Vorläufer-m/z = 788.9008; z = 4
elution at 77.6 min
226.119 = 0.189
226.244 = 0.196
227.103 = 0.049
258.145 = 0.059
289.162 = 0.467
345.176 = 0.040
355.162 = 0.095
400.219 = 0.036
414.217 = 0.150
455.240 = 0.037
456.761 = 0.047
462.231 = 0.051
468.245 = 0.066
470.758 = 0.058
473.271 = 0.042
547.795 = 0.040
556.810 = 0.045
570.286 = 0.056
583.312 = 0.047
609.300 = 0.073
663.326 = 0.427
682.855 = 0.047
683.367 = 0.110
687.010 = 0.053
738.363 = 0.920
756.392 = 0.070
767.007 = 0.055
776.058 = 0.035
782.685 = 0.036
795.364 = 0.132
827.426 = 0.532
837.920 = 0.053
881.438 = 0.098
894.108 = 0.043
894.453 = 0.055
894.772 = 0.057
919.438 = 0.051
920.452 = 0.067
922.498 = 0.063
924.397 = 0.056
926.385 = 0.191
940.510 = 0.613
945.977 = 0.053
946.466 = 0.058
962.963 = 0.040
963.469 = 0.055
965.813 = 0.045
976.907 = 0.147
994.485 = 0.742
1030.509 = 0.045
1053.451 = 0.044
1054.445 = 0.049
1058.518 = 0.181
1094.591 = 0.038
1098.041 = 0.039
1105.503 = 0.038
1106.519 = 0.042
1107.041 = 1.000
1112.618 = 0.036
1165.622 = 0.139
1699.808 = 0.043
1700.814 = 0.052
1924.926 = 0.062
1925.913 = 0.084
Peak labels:
ion	m/z
y2 +NR	289.162
y9	1112.618
y9^2+	556.810
y11^2+ +HD	682.855
y12^2+ +F	756.392
y13^2+ +Y	837.920
y14^2+ +S	881.438
y16^2+ +PE	994.485
y16^3+	663.326
y17^3+ +A	687.010
y18^2+ +G	1058.518
y19^2+ +P	1107.041
y19^3+	738.363
y20^3+ +I	776.058
y23^3+ +PEQ	894.108
y25^3+ +SK	965.813
b3 +SGI	258.145
b4 +S	345.176
b5 +K	473.271
b8 +PEQ	827.426
b8^2+	414.217
b9 +I	940.510
b9^2+	470.758
b11 +PG	1094.591
b11^2+	547.795
b12 +A	1165.622
b12^2+	583.312
b18^2+	963.469
y19-18^2+	1098.041
b9-18	922.498
int(PGA)	226.119
int(PE)	227.103
int(PEQ)	355.162
int(PEQI)	468.245
Match: SGISKPEQIPGAPESYFHDRPIITQN[+0.9840]NR
Confidence: 0.95
Competing matches: nothing close
Modifications: deamidation on N26 | Explained intensity: 76% | Bond coverage: 15 of 27 | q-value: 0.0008 | Measured neutral mass: 3151.574 Da | Order not shown by the fragments: S1-I3, P6-Q8, P13-E14, R20-N26, N27-R28

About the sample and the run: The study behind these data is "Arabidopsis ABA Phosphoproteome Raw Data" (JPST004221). The analysed material came from Arabidopsis thaliana. Recorded for this sample: strain: Col-0; genotype: wild type; material: shoot; treatment: abscisic acid (ABA); dose: 50 µM; time: 90 min; extract: phosphopeptide enrichment (HAMMOC). Protease for the digest: trypsin. Acquisition: HCD on Q Exactive.